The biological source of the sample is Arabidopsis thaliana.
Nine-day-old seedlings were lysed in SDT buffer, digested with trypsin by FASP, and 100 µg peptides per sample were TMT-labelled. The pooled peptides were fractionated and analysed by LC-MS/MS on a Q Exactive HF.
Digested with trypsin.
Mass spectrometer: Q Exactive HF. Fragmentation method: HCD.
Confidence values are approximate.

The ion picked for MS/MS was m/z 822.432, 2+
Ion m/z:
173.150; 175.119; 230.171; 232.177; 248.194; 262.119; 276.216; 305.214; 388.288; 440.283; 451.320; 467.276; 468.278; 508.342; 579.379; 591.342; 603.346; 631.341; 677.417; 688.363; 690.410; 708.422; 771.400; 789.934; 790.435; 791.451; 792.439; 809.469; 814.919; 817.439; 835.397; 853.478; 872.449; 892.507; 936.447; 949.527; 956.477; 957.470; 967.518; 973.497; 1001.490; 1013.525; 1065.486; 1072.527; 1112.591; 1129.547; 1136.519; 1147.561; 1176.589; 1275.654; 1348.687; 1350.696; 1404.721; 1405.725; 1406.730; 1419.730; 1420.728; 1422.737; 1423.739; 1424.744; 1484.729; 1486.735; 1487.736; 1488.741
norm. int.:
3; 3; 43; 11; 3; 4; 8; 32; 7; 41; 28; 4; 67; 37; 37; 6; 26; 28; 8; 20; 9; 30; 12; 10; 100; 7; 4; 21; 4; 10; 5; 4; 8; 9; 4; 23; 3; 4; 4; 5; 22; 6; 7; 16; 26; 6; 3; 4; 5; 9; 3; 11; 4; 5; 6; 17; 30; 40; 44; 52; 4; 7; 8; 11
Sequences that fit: {"(tmtpro)-YYGM(ox)TEAGK(tmtpro)": 0.99}
Modifications: a TMTpro tag on the N-terminus, oxidation on M4 and a TMTpro tag on K9 | Molecular formula: C61[13C]14H116N12[15N]4O22S | Backbone bonds with an ion: 8 of 8 | Protein match: Probable cinnamyl alcohol dehydrogenase 9 (CAD9, P42734) | Protein positions: 177-185 | Taxon: Arabidopsis thaliana | Order not fixed by the main ion series: none
Identified fragments: whole tag at 305.21; a1 at 440.28; y1 at 451.32; b1 at 468.28; y2 at 508.34; y3 at 579.38; a2 at 603.35; b2 at 631.34; b3 at 688.36; y4-H2O at 690.41; y4 at 708.42; b4-CH4SO at 771.40; parent-CH4SO 2+ at 790.44; y5-H2O at 791.45; y5-NH3 at 792.44; y5 at 809.47; b4 at 835.40; b5-CH4SO at 872.45; y6-CH4SO at 892.51; b5 at 936.45; y7-CH4SO at 949.53; b6-CH4SO at 1001.49; y7 at 1013.53; b6 at 1065.49; b7-CH4SO at 1072.53; y8-CH4SO at 1112.59; b8-CH4SO at 1129.55; b7 at 1136.52; y8 at 1176.59